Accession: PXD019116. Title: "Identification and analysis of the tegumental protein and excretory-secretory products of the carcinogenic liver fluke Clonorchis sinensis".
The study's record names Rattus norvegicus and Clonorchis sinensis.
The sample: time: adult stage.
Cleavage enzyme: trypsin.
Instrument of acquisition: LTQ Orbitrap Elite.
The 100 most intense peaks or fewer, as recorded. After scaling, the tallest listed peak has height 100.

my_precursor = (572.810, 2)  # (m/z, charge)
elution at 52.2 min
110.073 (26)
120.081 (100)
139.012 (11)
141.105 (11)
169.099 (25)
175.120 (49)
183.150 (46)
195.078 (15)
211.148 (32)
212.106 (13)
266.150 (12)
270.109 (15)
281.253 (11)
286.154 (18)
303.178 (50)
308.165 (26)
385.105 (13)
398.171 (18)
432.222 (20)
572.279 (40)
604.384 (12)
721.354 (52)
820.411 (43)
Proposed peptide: NPLVSTTEQR
Match probability: 99%
Alternatives: none close
Modified residues: none
Molecular formula: C47H81N15O18
Matched intensity: 43%
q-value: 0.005
From protein: Myoglobin (CSKR_112293, Q8T6J8)
Protein positions: 17-26
Observed mass: 1143.605 Da
Order not shown by the fragments: N1-P2, S5-T7
Interpreted peaks: 175.120 is y1+, 303.178 is y2+, 432.222 is y3+, 721.354 is y6+, 820.411 is y7+, 212.106 is b2+, 286.154 is y2-NH3+, 195.078 is b2-NH3+, 308.165 is b3-NH3+